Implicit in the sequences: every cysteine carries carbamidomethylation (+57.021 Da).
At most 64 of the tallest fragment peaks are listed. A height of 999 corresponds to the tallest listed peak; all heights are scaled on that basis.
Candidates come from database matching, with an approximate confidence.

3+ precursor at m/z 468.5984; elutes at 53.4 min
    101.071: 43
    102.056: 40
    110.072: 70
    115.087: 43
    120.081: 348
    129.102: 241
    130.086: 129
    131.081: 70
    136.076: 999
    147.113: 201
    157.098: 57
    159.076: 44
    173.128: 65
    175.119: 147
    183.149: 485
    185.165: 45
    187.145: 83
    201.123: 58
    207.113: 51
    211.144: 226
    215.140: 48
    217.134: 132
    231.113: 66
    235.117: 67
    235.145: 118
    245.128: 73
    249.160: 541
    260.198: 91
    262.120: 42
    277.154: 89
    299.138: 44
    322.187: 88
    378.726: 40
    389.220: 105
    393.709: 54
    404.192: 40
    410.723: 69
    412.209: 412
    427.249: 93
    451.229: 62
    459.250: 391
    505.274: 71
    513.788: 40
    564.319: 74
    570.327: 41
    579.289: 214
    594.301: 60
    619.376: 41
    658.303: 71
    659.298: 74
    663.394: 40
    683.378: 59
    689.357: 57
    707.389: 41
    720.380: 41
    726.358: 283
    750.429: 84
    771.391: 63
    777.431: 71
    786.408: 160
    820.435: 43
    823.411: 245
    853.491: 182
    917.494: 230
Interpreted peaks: 147.113: y1+, 260.198: y2+, 187.145: y3++, 683.378: y5+, 820.435: y6+, 410.723: y6++, 917.494: y7+, 459.250: y7++, 564.319: y9++, 277.154: b2+, 129.102: y1-H2O+, 130.086: y1-NH3+, 378.726: y6-CH4SO++, 853.491: y7-CH4SO+, 427.249: y7-CH4SO++, 249.160: a2+, 658.303: int(PHM[Oxidation]YI), 771.391: int(PHM[Oxidation]YII), 110.072: H immonium, 136.076: Y immonium
Peptide: IYPLPHM[Oxidation]YIIK
Conf.: very strong, 99%
Modifications: oxidation on M7; Elemental formula: C69H106N14O15S; Mass error: +3.6 ppm; Explained intensity: 45%; Backbone bonds with an ion: 7 of 10; Order not shown by the fragments: I1-Y2, P3-L4, M7-Y8

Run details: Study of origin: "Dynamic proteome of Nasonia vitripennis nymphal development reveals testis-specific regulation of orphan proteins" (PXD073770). Derived from Nasonia vitripennis. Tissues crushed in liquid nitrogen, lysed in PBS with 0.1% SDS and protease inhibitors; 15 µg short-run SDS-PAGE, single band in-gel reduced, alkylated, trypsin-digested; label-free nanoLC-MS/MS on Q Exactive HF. Proteolysis: trypsin. Analysis was carried out on Q Exactive HF.